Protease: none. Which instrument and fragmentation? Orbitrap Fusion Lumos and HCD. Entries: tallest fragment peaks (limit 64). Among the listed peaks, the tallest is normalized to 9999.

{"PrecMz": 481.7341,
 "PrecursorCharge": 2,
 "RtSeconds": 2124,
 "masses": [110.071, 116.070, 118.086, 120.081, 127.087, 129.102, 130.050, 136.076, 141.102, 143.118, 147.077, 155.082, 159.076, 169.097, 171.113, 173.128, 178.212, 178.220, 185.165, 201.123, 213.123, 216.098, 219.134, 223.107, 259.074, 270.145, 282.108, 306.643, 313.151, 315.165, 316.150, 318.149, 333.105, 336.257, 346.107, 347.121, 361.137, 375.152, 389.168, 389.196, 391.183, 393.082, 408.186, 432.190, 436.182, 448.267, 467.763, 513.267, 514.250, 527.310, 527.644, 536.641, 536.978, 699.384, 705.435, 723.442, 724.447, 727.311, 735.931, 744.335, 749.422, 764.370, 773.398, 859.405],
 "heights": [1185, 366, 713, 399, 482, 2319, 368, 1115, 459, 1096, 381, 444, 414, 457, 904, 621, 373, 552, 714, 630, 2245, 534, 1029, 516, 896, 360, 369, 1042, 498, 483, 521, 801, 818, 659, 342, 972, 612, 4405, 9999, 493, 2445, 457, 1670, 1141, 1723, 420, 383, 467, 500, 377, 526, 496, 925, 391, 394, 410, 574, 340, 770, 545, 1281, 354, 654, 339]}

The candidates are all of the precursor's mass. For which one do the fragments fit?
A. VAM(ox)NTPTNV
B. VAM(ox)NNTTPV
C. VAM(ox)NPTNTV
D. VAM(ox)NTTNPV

C.

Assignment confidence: 99%
Ions assigned: 118.086 y1 | 143.118 a2 | 171.113 b2 | 201.123 y2-H2O | 219.134 y2 | 315.165 y3-H2O | 316.150 y3-NH3 | 318.149 b3 | 432.190 b4 | 513.267 y5-H2O | 514.250 y5-NH3 | 727.311 b7-NH3 | 744.335 b7